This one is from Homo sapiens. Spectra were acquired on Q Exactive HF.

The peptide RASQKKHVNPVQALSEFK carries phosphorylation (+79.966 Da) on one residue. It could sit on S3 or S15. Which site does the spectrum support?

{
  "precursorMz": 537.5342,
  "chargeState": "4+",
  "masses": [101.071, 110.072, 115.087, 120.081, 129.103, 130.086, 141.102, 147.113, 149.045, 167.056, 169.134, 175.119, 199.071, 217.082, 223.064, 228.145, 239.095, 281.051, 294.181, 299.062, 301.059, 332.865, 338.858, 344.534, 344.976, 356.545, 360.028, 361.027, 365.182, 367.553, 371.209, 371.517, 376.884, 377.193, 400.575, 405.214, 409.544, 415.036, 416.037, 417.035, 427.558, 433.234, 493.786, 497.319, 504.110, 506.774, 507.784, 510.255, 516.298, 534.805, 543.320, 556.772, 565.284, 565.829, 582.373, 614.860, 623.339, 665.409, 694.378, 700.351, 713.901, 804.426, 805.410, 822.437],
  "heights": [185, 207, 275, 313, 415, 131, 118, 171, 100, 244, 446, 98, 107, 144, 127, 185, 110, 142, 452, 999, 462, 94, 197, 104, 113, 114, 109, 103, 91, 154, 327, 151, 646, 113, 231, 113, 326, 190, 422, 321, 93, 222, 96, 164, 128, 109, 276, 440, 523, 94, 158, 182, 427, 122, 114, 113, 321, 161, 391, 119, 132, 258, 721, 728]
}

What is seen for y4 at 510.255, b9++ at 565.284 and y7 at 822.437 fits S3 and does not fit S15. The modification lies on S3, hence RAS(ph)QKKHVNPVQALSEFK.

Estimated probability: 99%
Marked peaks:
  147.113 y1
  294.181 y2
  510.255 y4
  623.339 y5
  694.378 y6
  822.437 y7
  228.145 b2
  565.284 b9++
  377.193 b9+++
  409.544 b10+++
  129.103 y1-H2O
  130.086 y1-NH3
  405.214 y3-H2O
  804.426 y7-H2O
  805.410 y7-NH3
  516.298 b9-H3PO4++
  556.772 b9-NH3++
  713.901 b13-H3PO4++
  101.071 immonium Q
  110.072 immonium H
  120.081 immonium F